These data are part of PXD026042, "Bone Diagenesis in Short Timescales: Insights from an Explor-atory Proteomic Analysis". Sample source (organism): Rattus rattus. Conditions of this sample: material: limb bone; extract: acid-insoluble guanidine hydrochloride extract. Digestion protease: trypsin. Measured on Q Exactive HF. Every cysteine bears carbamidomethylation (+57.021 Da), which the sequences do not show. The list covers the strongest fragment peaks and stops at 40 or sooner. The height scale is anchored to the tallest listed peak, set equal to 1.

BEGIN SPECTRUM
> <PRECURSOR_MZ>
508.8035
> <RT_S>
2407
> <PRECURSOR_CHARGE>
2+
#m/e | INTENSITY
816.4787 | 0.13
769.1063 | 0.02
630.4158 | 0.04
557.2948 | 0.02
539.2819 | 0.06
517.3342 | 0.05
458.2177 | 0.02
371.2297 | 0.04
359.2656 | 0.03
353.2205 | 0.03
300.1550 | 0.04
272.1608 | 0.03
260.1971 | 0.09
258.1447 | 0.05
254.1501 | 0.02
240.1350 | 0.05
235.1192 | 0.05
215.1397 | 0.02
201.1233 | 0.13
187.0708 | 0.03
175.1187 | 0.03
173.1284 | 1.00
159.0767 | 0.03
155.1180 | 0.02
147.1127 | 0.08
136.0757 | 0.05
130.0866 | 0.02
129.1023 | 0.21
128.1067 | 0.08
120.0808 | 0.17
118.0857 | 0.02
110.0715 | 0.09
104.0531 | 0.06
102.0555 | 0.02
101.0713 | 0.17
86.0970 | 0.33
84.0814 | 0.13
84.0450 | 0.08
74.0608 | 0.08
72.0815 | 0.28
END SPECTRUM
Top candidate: TVGELGTVLK
Probability correct: 99%
Elemental formula: C45H81N11O15
Intensity explained: 79%
Source protein: Myeloperoxidase (Mpo, A0A0G2K1A2)
Termini: one end was not made by the enzyme
Residues whose order the peaks leave open: T1-V2
Explained peaks: 72.0815 immonium V, 74.0608 a1, 84.0450 immonium E-H2O, 84.0814 immonium K-NH3, 86.0970 immonium L/I, 102.0555 immonium E, 129.1023 y1-H2O, 130.0866 y1-NH3, 147.1127 y1, 159.0767 int. GT, 173.1284 a2, 187.0708 int. GE, 201.1233 b2, 240.1350 b3-H2O, 254.1501 int. LGT-H2O, 258.1447 b3, 260.1971 y2, 272.1608 int. LGT, 300.1550 int. GEL, 359.2656 y3, 371.2297 y7-H2O^2, 517.3342 y5, 539.2819 b6-H2O, 557.2948 b6, 630.4158 y6, 816.4787 y8